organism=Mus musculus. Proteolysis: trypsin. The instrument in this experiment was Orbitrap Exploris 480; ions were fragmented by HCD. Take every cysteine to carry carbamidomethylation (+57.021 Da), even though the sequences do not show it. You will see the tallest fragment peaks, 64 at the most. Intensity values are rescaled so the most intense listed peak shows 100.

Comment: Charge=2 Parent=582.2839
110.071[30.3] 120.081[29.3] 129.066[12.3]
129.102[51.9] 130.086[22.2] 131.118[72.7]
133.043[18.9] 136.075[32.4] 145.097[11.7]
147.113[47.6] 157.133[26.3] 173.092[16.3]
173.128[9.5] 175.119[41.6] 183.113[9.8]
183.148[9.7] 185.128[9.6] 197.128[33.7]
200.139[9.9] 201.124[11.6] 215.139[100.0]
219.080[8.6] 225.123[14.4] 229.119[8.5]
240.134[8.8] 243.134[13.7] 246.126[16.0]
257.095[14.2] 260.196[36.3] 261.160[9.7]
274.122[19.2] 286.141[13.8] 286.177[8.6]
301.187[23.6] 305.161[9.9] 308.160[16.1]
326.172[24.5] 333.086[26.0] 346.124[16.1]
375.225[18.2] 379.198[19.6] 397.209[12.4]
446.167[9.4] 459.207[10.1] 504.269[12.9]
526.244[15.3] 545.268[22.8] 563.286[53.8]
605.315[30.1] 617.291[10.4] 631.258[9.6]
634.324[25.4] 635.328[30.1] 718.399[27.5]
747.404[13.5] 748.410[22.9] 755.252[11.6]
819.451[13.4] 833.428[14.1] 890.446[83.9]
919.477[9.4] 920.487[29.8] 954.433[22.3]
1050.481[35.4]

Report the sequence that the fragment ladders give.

With m/z 582.2839 and charge 2+, the precursor has a neutral mass of 1162.553 Da.

The y-ion series, read from the C-terminus, with a start of 19.018 (water plus a proton):
y1 147.113: +128.095 = K
y2 260.196: +113.083 = L/I
y3 375.225: +115.029 = D
y4 504.269: +129.044 = E
y5 605.315: +101.046 = T
y6 718.399: +113.084 = L/I
y7 833.428: +115.029 = D
y8 890.446: +57.018 = G
y9 1050.481: +160.035 = C(+57.02)
Between the last y ion and the whole peptide (MH+): 113.08 = L/I

b series read N-terminus first; origin at a proton (1.007):
b2 274.122: +273.115 = a gap that may be C(+57.02) + L/I, or S + W (this step gives no order)
b4 446.167: +172.045 = a gap that may be D + G (this step gives no order)

LCGDLTEDLK, calculated mass 1162.554 Da, is the peptide that was matched. Note that the steps do not separate L from I.

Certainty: firm, 99%
Peak labels: 129.10: y1-H2O, 130.09: y1-NH3, 133.04: imm C(cam), 147.11: y1, 246.13: a2, 260.20: y2, 274.12: b2, 286.14: internal GDL, 333.09: internal CGD, 346.12: internal TED, 375.23: y3, 446.17: b4, 459.21: internal DLTE, 504.27: y4, 605.32: y5, 718.40: y6, 833.43: y7, 890.45: y8, 1050.48: y9
Probably mixed in: EITALAPSTMK (2+), giving 243.13: b2, 379.20: y3, 563.29: y5, 634.32: y6, 747.40: y7